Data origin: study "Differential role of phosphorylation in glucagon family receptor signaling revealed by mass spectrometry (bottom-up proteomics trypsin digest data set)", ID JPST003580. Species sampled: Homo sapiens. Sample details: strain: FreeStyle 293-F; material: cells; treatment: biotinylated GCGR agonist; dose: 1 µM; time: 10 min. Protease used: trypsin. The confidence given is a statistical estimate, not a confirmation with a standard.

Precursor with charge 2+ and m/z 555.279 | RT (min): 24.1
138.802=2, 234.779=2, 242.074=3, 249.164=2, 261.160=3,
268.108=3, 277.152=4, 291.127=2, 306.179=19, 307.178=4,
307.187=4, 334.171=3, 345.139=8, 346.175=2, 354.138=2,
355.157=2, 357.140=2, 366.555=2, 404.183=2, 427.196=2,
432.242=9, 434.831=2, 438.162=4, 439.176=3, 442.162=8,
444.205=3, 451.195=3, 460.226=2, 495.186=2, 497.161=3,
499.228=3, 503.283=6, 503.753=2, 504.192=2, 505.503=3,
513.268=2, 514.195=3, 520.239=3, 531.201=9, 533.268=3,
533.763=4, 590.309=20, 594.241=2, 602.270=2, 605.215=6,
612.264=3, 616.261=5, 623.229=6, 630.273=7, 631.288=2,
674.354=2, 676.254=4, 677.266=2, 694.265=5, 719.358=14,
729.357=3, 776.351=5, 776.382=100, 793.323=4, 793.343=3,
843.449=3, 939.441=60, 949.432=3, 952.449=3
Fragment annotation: 432.242 is y4, 503.283 is y5, 590.309 is y6, 719.358 is y7, 776.382 is y8, 939.441 is y9, 334.171 is b2, 520.239 is b4, 793.343 is b7, 306.179 is a2, 345.139 is internal-GESA
Likeliest peptide: (cam)-IYGESADAVK [0.85] / something else [0.15]
Modifications: carbamidomethylation on the N-terminus | Share of listed intensity explained: 59% | Bonds covered: 7 of 9 | Protein: RNA-binding protein FXR1 (FXR1, P51114) | Position in protein: 264-273